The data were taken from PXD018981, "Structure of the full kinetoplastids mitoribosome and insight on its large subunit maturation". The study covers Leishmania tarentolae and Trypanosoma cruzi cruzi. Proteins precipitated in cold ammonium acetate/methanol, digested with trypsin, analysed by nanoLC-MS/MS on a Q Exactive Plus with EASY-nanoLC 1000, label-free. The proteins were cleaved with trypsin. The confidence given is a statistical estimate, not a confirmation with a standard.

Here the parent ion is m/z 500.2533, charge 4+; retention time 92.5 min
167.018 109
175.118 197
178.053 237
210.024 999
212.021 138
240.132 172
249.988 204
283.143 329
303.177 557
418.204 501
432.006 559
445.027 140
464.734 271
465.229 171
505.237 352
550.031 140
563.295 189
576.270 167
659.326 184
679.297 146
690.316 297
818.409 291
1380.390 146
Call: YFKELEELQKNASN[Deamidated]GAR, 99%
Molecular formula: C87H136N24O30; Precursor error: -0.7 ppm; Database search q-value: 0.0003
Marked peaks:
mz,ion
175.12,y1
283.14,a2
303.18,y3
418.20,y4
464.73,y9-H2O^2
465.23,y9-NH3^2
505.24,y5
563.30,y15^3
576.27,y6
659.33,y12^2
690.32,y7
818.41,y8